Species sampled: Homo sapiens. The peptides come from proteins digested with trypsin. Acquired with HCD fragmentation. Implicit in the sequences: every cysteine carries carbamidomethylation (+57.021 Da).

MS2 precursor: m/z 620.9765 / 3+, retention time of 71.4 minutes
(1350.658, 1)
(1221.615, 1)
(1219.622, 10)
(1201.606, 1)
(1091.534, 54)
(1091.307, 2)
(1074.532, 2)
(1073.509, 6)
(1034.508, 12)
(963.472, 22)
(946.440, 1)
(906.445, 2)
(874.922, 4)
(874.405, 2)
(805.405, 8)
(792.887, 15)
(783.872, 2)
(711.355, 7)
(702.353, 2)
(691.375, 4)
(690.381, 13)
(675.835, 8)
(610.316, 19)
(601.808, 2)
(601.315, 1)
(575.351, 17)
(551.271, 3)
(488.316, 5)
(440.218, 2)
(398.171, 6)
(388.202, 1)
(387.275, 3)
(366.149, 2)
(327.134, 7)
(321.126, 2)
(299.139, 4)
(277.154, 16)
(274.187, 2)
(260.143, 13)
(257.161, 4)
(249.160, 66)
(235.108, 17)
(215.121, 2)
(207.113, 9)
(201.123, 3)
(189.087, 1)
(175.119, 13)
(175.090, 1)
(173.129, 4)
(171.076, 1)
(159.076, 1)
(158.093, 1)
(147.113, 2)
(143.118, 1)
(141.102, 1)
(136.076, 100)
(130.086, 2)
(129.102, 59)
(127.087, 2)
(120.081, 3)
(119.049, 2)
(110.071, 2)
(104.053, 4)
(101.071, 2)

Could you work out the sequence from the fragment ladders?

At charge 3+, a precursor m/z of 620.9765 gives a neutral mass of 1859.908 Da.

y series, C-terminal residue first, counted from water plus a proton (19.018):
y1 175.119: +156.101 = R
y2 274.187: +99.068 = V
y3 387.275: +113.088 = L/I
y4 488.316: +101.041 = T
y5 575.351: +87.035 = S
y6 690.381: +115.030 = D
y7 805.405: +115.024 = D
y8 906.445: +101.040 = T
y9 963.472: +57.027 = G
y10 1034.508: +71.036 = A
y11 1091.534: +57.026 = G
y12 1219.622: +128.088 = K
y13 1350.658: +131.036 = M
Subtracting the last y ion from MH+: 510.26 = an unread stretch

b series (read from the N-terminus; start 1.007, a proton):
b2 277.154: +276.147 = maybe L/I + Y; order not shown
b3 440.218: +163.064 = Y

Across the two ladders, b 440.218 to the complement of y 1350.658: 71.05 = A

Sequence with mass gaps: [276.147]YAMKGAGTDDSTLVR. Leu and Ile weigh the same, so both are written L.

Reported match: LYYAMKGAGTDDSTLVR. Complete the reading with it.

276.147: LY, 276.147 by calculation
The peptide's calculated mass is 1859.909 Da.

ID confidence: high
Peak identities: 175.119 is y1, 274.187 is y2, 387.275 is y3, 488.316 is y4, 575.351 is y5, 690.381 is y6, 805.405 is y7, 906.445 is y8, 963.472 is y9, 1034.508 is y10, 1091.534 is y11, 1219.622 is y12, 610.316 is y12 2+, 1350.658 is y13, 675.835 is y13 2+, 711.355 is y14 2+, 792.887 is y15 2+, 874.405 is y16 2+, 277.154 is b2, 440.218 is b3, 158.093 is y1-NH3, 257.161 is y2-NH3, 946.440 is y9-NH3, 1073.509 is y11-H2O, 1201.606 is y12-H2O, 601.315 is y12-H2O 2+, 601.808 is y12-NH3 2+, 702.353 is y14-H2O 2+, 783.872 is y15-H2O 2+, 249.160 is a2, 159.076 is int. GT, 171.076 is int. ST-H2O, 189.087 is int. ST, 207.113 is int. YA-CO, 235.108 is int. YA, 260.143 is int. MK, 299.139 is int. YY-CO, 327.134 is int. YY, 366.149 is int. YAM, 388.202 is int. AMKG, 398.171 is int. YYA, 104.053 is imm. M, 136.076 is imm. Y